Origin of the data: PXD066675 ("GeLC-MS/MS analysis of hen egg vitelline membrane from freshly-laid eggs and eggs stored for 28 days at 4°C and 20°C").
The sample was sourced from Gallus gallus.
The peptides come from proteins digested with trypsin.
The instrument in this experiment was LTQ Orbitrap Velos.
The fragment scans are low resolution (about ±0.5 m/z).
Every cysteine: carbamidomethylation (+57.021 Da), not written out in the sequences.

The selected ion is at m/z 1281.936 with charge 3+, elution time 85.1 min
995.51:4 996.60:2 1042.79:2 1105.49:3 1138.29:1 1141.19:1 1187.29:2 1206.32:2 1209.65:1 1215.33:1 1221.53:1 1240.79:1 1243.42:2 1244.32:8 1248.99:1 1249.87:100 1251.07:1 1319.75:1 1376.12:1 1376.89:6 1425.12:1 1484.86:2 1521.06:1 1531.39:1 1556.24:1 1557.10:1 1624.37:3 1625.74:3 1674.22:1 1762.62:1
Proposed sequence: ISQAVHAAHAEINEAGREVVGS[+79.9663]AEAGVDAASVSEEFR (70%); or IS[+79.9663]QAVHAAHAEINEAGREVVGSAEAGVDAASVSEEFR (5%)
Peak identities (top candidate): {"995.51": "y9", "996.60": "y9 13C", "1105.49": "b22-H3PO4²⁺", "1244.32": "y36³⁺"}